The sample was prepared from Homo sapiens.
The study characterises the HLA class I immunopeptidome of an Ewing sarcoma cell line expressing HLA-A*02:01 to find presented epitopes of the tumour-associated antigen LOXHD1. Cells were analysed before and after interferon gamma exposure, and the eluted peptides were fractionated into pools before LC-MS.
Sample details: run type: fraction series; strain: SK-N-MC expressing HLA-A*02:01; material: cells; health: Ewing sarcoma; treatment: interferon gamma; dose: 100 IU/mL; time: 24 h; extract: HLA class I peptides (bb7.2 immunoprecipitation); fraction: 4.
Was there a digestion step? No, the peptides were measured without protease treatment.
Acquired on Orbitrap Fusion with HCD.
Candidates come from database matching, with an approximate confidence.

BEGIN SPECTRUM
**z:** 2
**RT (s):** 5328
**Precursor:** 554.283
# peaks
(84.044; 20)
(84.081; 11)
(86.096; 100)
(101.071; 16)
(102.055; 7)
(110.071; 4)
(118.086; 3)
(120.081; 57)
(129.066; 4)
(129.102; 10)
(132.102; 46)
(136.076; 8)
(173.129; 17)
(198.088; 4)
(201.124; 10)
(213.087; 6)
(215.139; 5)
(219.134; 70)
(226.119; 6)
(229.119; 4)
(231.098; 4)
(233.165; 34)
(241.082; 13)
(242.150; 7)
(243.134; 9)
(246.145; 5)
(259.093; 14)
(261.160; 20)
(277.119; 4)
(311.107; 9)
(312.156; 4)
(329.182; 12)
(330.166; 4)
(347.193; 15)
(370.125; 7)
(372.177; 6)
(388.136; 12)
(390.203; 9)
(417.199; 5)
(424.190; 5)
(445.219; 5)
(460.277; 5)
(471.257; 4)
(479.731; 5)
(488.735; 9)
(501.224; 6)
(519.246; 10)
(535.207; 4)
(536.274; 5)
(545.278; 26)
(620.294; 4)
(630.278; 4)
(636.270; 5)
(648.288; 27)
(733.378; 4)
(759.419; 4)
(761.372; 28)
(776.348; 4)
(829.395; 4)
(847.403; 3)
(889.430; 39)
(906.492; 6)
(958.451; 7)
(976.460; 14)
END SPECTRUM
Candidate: FLEEEIQSL
ID confidence: 0.99
Modified residues: none; Elemental formula: C50H78N10O18; Explained intensity: 81%; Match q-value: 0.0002; Species: Homo sapiens; Neutral mass: 1106.551 Da; Residues the ladder does not order: F1-L2
Peaks accounted for: 132.102 -> y1+, 219.134 -> y2+, 347.193 -> y3+, 460.277 -> y4+, 847.403 -> y7+, 261.160 -> b2+, 390.203 -> b3+, 519.246 -> b4+, 648.288 -> b5+, 761.372 -> b6+, 889.430 -> b7+, 976.460 -> b8+, 201.124 -> y2-H2O+, 329.182 -> y3-H2O+, 330.166 -> y3-NH3+, 829.395 -> y7-H2O+, 630.278 -> b5-H2O+, 958.451 -> b8-H2O+, 233.165 -> a2+, 620.294 -> a5+, 733.378 -> a6+, 545.278 -> p-H2O++, 215.139 -> int. LE-CO, 231.098 -> int. EE-CO, 241.082 -> int. EE-H2O, 242.150 -> int. IQ, 243.134 -> int. LE, 259.093 -> int. EE, 370.125 -> int. EEE-H2O, 372.177 -> int. LEE, 388.136 -> int. EEE, 84.044 -> Imm-E-H2O, 86.096 -> Imm-L/I, 101.071 -> Imm-Q, 102.055 -> Imm-E, 120.081 -> Imm-F